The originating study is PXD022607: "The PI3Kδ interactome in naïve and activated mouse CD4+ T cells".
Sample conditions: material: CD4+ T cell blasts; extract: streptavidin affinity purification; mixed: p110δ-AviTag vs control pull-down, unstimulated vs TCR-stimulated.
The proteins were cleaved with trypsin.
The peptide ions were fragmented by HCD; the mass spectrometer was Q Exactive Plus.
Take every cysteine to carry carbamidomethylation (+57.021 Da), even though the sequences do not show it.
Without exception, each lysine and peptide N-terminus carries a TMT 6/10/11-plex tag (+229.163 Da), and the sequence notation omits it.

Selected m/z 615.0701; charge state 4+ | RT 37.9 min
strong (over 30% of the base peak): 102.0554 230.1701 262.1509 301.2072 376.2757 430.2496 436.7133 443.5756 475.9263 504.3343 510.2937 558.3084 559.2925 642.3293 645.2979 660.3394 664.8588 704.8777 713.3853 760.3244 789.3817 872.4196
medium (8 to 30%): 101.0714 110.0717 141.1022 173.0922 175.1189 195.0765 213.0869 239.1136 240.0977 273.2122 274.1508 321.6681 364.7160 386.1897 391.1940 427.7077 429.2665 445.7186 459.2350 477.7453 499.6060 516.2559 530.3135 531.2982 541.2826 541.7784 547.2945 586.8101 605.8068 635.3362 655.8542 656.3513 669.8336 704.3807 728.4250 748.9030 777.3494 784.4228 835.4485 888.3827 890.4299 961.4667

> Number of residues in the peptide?
It has 18 residues.

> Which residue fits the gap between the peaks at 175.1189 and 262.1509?
A residue mass of 87.0320, that of serine (S), matches the observed gap of 87.0320.

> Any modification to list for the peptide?
None to report.

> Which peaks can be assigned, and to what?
{"175.1189": "y_1+", "262.1509": "y_2+", "391.1940": "y_3+", "547.2945": "y_4+", "274.1508": "y_4++", "510.2937": "y_6++", "664.8588": "y_9++", "443.5756": "y_9+++", "713.3853": "y_10++", "475.9263": "y_10+++", "748.9030": "y_11++", "499.6060": "y_11+++", "784.4228": "y_12++", "301.2072": "b_1+", "430.2496": "b_2+", "559.2925": "b_3+", "660.3394": "b_4+", "789.3817": "b_5+", "890.4299": "b_6+", "961.4667": "b_7+", "645.2979": "y_5-NH3+", "655.8542": "y_9-H2O++", "656.3513": "y_9-NH3++", "704.3807": "y_10-H2O++", "704.8777": "y_10-NH3++", "541.2826": "b_3-H2O+", "642.3293": "b_4-H2O+", "872.4196": "b_6-H2O+", "273.2122": "a_1+", "531.2982": "a_3+", "173.0922": "internal-TA", "213.0869": "internal-PD", "102.0554": "imm E", "230.1701": "tag ion"}

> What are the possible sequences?
AEETETAAPPPDKDRESR
Est. probability: 99%
Close rivals: n/a

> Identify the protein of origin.
Serine/threonine-protein phosphatase 4 regulatory subunit 2 (Ppp4r2, Q0VGB7), residues 273 to 290.

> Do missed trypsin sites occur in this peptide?
Yes, 2: after K13 and R15.

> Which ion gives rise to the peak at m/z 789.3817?
The m/z 789.3817 peak is b_5+, meaning the first 5 residues (AEETE), charge 1+.

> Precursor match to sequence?
Calculation gives m/z 615.0710, hence an error of -1.5 ppm.